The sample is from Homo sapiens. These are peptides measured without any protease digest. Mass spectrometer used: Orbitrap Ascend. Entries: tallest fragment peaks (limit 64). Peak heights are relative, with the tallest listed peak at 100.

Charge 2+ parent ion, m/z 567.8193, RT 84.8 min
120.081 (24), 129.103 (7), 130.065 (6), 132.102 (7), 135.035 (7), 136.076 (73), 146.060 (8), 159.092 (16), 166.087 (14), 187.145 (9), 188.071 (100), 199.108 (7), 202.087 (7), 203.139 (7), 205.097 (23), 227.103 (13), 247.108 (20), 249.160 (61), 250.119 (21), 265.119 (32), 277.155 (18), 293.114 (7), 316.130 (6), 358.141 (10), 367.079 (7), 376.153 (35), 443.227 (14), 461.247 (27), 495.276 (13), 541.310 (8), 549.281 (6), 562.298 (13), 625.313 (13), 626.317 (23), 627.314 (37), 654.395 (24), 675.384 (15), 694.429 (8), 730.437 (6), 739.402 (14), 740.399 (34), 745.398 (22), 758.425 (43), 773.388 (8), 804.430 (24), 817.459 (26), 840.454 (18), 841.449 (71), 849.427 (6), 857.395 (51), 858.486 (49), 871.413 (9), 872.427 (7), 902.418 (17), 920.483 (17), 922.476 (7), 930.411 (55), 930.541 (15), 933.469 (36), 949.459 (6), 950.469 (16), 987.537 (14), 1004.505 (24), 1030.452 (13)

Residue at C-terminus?
It is tryptophan (W).

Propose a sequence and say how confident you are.
LYINKANIW - 98%

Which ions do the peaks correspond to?
136.08 is Imm-Y, 159.09 is Imm-W, 205.10 is y1, 249.16 is a2, 277.16 is b2, 745.40 is y6, 817.46 is b7, 841.45 is y7-NH3, 858.49 is y7, 930.54 is b8